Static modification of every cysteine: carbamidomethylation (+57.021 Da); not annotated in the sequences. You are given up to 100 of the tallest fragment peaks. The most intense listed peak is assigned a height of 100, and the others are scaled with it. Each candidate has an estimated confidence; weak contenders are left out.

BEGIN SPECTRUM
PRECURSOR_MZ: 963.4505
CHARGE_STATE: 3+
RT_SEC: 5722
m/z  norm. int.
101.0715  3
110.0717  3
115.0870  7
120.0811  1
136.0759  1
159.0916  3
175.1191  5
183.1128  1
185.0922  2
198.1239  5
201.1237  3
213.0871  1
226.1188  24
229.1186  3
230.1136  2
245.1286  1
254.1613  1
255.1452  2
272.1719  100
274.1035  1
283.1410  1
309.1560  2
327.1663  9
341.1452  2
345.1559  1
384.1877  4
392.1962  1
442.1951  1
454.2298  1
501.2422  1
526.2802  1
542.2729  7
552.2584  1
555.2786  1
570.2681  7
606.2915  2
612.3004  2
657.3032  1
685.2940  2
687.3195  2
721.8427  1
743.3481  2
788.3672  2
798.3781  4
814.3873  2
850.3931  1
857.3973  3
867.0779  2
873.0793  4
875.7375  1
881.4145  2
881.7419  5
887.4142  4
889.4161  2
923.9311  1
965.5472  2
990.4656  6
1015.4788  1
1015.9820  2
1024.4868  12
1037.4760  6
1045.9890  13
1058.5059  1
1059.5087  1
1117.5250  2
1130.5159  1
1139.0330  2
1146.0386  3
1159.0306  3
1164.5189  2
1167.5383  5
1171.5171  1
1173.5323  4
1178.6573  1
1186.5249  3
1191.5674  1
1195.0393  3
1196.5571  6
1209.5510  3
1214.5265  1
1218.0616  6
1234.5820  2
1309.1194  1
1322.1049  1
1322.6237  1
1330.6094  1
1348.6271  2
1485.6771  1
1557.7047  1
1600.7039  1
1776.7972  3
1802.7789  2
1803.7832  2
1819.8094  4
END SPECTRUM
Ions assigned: 175.12 y1; 272.17 y2; 501.24 y4; 687.32 y5; 788.37 y6; 889.42 y7; 990.47 y8; 1348.63 y11; 1485.68 y12; 743.35 y12(2+); 1600.70 y13; 850.39 y14(2+); 923.93 y15(2+); 1045.99 y17(2+); 1139.03 y18(2+); 1167.54 y19(2+); 1218.06 y20(2+); 1330.61 y22(2+); 887.41 y22(3+); 229.12 b2; 454.23 b4; 555.28 b5; 612.30 b6; 798.38 b7; 254.16 y2-H2O; 255.15 y2-NH3; 1037.48 y17-NH3(2+); 1130.52 y18-NH3(2+); 1159.03 y19-NH3(2+); 1209.55 y20-NH3(2+); 1322.10 y22-NH3(2+); 1024.49 b9-H2O; 201.12 a2; 185.09 internal DP-CO; 198.12 internal PQ-CO; 213.09 internal DP; 226.12 internal PQ; 230.11 internal QT; 245.13 internal PF; 309.16 internal PQT-H2O; 327.17 internal PQT; 341.15 internal DPQ; 345.16 internal TGW; 384.19 internal PQTG; 392.20 internal PFF; 442.20 internal DPQT; 570.27 internal PQTGW; 606.29 internal PFFVD; 101.07 imm. Q; 110.07 imm. H; 120.08 imm. F; 159.09 imm. W
Candidate peptides: {"IDPQTGWPFFVDHN[Deamidated]SRTTTWNDPR": "probable, 90%", "IDPQTGWPFFVDHNSR[Deamidated]TTTWNDPR": "unlikely, 10%"}
The doubt is over which residue is modified.
Modifications: deamidation on N14 | Chemical formula: C130H182N36O40 | Calculated monoisotopic mass: 2887.3314 Da | Error: -0.6 ppm | Bonds covered: 17 of 23 | Source protein: BAG family molecular chaperone regulator 3 (BAG3, O95817) | Location: 30-53 | Taxon: Homo sapiens | Order taken from the database: I1-D2, P3-Q4, P8-F9, N14-R16, N21-D22

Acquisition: Species: Homo sapiens. The sample: material: saliva; clinical group: healthy; fraction: 4. Protease used: trypsin. The spectra were recorded with HCD fragmentation.